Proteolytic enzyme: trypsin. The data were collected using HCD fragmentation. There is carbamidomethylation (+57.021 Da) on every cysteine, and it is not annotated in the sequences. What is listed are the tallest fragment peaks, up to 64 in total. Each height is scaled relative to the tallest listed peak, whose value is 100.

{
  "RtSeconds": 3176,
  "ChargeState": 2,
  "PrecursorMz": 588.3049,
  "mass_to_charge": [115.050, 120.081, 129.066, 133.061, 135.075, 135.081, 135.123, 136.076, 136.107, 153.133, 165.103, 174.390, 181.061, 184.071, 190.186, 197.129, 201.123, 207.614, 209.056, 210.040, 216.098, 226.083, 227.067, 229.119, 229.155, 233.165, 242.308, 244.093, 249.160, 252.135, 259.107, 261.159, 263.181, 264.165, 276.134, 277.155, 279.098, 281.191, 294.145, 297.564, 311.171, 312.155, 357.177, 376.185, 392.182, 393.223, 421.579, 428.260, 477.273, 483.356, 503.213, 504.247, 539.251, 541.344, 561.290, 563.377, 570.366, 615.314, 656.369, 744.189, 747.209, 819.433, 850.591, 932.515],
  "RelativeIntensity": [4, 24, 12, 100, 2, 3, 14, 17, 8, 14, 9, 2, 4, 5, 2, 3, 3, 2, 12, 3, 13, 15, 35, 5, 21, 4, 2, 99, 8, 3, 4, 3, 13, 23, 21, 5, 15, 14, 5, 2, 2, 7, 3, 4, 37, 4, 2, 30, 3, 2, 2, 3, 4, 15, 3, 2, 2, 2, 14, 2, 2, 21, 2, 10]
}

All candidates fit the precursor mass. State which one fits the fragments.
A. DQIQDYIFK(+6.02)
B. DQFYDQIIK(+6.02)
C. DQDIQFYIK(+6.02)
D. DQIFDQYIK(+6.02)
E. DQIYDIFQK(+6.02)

E
Matched ions (b and y): 5 for A, 4 for B, 3 for C, 6 for D and 9 for E.

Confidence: confident
Peak assignments: 120.08 Imm-F; 135.12 y(1)-H2O+; 136.08 Imm-Y; 136.11 y(1)-NH3+; 153.13 y(1)+; 201.12 int. DI-CO; 216.10 a(2)+; 226.08 b(2)-H2O+; 227.07 b(2)-NH3+; 229.12 int. DI; 233.17 int. IF-CO; 244.09 b(2)+; 249.16 int. IY-CO; 261.16 int. IF; 263.18 y(2)-H2O+; 264.17 y(2)-NH3+; 276.13 int. FQ; 277.16 int. IY; 279.10 int. YD; 281.19 y(2)+; 357.18 b(3)+; 376.19 int. DIF; 392.18 int. IYD; 428.26 y(3)+; 503.21 b(4)-NH3+; 504.25 int. DIFQ; 539.25 int. YDIF; 541.34 y(4)+; 656.37 y(5)+; 819.43 y(6)+; 932.52 y(7)+